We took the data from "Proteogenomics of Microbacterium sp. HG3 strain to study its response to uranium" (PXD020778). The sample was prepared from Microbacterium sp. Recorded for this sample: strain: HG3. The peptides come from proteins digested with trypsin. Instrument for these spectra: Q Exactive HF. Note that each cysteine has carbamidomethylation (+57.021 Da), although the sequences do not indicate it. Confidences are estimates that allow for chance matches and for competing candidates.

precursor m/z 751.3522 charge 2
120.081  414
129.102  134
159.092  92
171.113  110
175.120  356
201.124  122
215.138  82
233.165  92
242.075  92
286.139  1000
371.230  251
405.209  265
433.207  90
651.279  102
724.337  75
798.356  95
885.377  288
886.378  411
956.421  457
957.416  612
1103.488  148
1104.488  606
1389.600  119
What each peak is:
175.12  y1 +R
405.21  y3 +TE
651.28  y5 +MD
798.36  y6 +F
885.38  y7 +S
956.42  y8 +A
1103.49  y9 +F
171.11  b2 +IG
286.14  b3 +D
433.21  int(GDLF)
120.08  imm F
Putative peptide: IGDLFASFMDTER
Chance of being right: 99%
Modifications: none
Calculated monoisotopic mass: 1500.6919 Da
Precursor error: -1.4 ppm
Backbone bonds with an ion: 9 of 12
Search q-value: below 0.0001
Residues the ladder does not order: I1-G2, M9-D10, T11-E12